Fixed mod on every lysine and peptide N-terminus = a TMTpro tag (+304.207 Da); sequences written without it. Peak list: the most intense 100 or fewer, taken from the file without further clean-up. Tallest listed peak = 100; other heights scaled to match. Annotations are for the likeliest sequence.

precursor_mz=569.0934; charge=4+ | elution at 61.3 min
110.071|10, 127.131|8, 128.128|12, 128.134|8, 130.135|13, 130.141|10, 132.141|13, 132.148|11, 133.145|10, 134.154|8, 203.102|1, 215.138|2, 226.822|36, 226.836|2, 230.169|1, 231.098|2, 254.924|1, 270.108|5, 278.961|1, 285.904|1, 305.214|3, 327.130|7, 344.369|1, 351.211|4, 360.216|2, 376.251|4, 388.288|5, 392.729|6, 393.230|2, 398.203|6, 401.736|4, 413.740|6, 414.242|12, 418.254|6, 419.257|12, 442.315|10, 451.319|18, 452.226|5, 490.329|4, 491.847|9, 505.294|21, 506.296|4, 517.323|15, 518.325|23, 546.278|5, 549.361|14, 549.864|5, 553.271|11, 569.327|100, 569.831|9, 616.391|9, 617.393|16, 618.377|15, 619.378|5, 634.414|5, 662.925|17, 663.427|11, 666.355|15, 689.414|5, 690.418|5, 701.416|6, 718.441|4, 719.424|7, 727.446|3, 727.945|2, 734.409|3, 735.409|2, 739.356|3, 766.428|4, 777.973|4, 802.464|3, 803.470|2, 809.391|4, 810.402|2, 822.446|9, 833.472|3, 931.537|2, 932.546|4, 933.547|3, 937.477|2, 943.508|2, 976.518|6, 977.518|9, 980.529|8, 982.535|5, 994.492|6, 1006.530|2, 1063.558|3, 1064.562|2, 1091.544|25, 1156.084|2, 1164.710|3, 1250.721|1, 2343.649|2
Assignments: y1 +K at 451.319; y2++ +K at 442.315; y3++ +V at 491.847; y4++ +D at 549.361; y6++ +GL at 634.414; y7++ +G at 662.925; y8++ +E at 727.446; y9++ +T at 777.973; b1 +A at 376.251; b2 +E at 505.294; b3 +L at 618.377; b4 +T at 719.424; b7 +TEG at 1006.530; b8 +G at 1063.558; y8-H2O++ at 718.441; b4-H2O at 701.416; b5-H2O at 802.464; tag ion at 305.214; reporter at 127.131; reporter at 128.128; reporter at 128.134; reporter at 130.135; reporter at 130.141; reporter at 132.141; reporter at 132.148; reporter at 133.145; reporter at 134.154; b2 isotope at 506.296; y4++ isotope at 549.864; b3 isotope at 619.378; y7++ isotope at 663.427; y8++ isotope at 727.945; b5-H2O isotope at 803.470; b8 isotope at 1064.562
Ranking:
1. AELTTEGGLDVKK 99%
Calculated mass: 2272.3460 Da; Mass error: -0.7 ppm; Intensity explained: 37%; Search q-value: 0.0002; Protein: Pyridoxine 5'-phosphate synthase (pdxJ, Q3V7R4); Organism: Bdellovibrio bacteriovorus
Probably co-isolated: NVVPGDGVITGYGR [z=3] - y4 at 452.226; b2 at 518.325; y5 at 553.271; b3 at 617.393; y6 at 666.355; y8 at 822.446; y9 at 937.477; b7 at 943.508; y10 at 994.492; y11 at 1091.544

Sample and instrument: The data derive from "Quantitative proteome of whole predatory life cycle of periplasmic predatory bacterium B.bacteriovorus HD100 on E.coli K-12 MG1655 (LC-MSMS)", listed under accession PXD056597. Sample from Bdellovibrio bacteriovorus HD100. The protein sample was treated with trypsin for digestion. Instrument | Orbitrap Fusion Lumos.